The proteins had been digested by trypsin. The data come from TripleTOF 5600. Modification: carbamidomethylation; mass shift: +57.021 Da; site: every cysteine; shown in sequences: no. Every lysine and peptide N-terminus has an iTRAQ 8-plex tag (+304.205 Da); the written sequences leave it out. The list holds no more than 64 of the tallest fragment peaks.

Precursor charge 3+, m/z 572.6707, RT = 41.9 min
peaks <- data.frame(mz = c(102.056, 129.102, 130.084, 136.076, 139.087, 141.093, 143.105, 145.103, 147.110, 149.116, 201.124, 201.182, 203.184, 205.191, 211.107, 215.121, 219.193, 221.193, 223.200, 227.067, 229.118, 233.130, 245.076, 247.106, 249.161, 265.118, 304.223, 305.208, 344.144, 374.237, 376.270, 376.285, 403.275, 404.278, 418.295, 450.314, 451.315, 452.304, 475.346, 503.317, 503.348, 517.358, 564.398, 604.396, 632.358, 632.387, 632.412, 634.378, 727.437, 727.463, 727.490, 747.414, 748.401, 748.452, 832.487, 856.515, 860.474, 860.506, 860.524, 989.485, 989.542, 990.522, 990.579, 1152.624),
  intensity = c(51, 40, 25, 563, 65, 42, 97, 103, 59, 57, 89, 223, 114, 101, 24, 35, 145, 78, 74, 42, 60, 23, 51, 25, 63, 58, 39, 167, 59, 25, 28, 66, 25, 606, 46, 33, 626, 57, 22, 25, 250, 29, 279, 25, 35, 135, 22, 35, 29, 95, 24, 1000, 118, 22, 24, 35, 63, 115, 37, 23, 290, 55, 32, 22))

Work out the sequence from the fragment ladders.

Neutral mass 1714.990 Da (precursor m/z 572.6707, 3+).

y fragments, read from the C-terminus, starting with one water and one proton (19.018):
y1 451.315: +432.297 = K(+304.21)
y2 564.398: +113.083 = L/I
y3 727.463: +163.065 = Y
y4 856.515: +129.052 = E
MH+ - last y ion: 859.48 = a stretch of undetermined residues

b series, N-terminal end first, starting from the mass of a proton (1.007):
b1 404.278: +403.271 = V with the terminal +304.21
b2 503.348: +99.070 = V
b3 632.387: +129.039 = E
b4 747.414: +115.027 = D
b5 860.506: +113.092 = L/I
b6 989.542: +129.036 = E
b7 1152.624: +163.082 = Y
Subtract the last b ion from the whole peptide (MH+, less water): 545.36 = a stretch of undetermined residues

The sequence assigned to this spectrum is VVEDIEYLK, and its computed mass is 1714.997 Da. Note that the steps do not separate L from I.

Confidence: 99%
Assignments: 102.06 imm E | 136.08 imm Y | 201.12 int VE-CO | 211.11 int VE-H2O | 227.07 int ED-H2O | 229.12 int VE | 245.08 int ED | 344.14 int VED | 376.29 a(1) | 404.28 b(1) | 451.32 y(1) | 475.35 a(2) | 503.35 b(2) | 564.40 y(2) | 604.40 a(3) | 632.39 b(3) | 727.46 y(3) | 747.41 b(4) | 856.52 y(4) | 860.51 b(5) | 989.54 b(6) | 1152.62 b(7)